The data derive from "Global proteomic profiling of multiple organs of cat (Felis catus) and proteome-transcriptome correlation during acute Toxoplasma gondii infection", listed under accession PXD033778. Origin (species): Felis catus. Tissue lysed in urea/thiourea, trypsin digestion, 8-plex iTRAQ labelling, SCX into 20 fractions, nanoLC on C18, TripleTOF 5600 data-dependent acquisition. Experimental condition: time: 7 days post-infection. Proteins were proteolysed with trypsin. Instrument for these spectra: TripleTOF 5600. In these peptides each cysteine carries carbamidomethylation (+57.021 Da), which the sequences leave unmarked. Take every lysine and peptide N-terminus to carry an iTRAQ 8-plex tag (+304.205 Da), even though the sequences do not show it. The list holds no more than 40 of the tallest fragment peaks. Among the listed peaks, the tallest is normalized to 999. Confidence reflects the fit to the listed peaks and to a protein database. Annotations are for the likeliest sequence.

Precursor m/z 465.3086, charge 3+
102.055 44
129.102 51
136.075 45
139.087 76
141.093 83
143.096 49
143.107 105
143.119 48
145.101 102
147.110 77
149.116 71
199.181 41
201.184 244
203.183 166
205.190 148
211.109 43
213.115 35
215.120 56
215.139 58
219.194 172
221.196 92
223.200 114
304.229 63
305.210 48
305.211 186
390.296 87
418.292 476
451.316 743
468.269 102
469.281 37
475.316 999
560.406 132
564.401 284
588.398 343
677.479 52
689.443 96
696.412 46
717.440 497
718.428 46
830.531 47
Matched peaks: 451.316: y1; 564.401: y2; 677.479: y3; 418.292: b1; 475.316: b2; 588.398: b3; 717.440: b4; 830.531: b5; 390.296: a1; 560.406: a3; 689.443: a4; 102.055: E immonium; 305.211: intact tag
Peptide: IGIEIIK (prob. 98%)
Modifications: only the fixed ones | Theoretical neutral mass: 1392.9166 Da | Precursor error: -9.0 ppm | Bond coverage: 6 of 6 | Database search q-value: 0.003 | Protein: 60 kDa heat shock protein, mitochondrial (A0ABI7YC12) | Location: 453-459 | Taxon: Felis catus | Observed mass: 1392.904 Da